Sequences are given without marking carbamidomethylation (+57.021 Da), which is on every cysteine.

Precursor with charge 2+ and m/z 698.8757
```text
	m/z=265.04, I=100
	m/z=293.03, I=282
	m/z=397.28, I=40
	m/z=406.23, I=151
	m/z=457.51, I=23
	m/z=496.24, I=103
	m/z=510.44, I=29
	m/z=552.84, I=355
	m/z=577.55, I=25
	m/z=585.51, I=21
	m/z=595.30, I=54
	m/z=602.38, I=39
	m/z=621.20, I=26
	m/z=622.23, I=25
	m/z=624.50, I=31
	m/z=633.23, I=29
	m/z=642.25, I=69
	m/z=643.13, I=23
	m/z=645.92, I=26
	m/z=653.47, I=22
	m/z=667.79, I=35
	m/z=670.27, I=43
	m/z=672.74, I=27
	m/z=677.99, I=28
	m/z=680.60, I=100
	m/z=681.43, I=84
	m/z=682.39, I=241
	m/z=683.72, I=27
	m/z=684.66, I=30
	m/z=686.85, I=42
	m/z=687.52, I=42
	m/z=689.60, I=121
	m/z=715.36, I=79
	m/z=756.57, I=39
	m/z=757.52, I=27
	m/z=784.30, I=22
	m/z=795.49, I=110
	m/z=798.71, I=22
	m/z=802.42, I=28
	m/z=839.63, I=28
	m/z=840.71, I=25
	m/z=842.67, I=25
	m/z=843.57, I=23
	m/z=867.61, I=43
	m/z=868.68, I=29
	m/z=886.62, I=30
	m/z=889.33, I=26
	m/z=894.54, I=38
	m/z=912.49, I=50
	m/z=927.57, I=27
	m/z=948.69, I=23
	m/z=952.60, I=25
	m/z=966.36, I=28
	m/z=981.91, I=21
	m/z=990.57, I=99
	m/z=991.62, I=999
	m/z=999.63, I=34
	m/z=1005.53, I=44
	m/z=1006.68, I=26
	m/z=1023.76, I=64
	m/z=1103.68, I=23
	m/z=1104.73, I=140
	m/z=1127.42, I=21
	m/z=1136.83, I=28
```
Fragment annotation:
y(9): 991.62
y(10)++: 552.84
b(2): 293.03
y(6): 682.39
b(3): 406.23
y(10): 1104.73
y(7): 795.49
y(9)++: 496.24
a(2): 265.04
b(6): 715.36
y(5): 595.30
b(5): 602.38
y(8): 894.54
b(7): 802.42
Top hit: YELPVISPIDDK(+8) (prob. 99%)
Mods: a heavy SILAC label on K12 | Calculated monoisotopic mass: 1395.7377 Da | Precursor error: -0.6 ppm | Matched intensity: 60% | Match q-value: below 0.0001 | Protein match: Isoleucine--tRNA ligase (ileS, A6QG93) | Residues: 341-352 | Protein's organism: Staphylococcus aureus | Order not fixed by the main ion series: Y1-E2, P8-K12

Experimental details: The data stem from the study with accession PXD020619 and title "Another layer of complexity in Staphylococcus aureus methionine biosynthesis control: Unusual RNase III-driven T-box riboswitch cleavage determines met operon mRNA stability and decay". Source species: Staphylococcus aureus subsp. aureus str. Newman. Protease for the digest: trypsin. The experiment used CID for fragmentation. Fragments were measured at unit resolution, so match them within 0.5 m/z.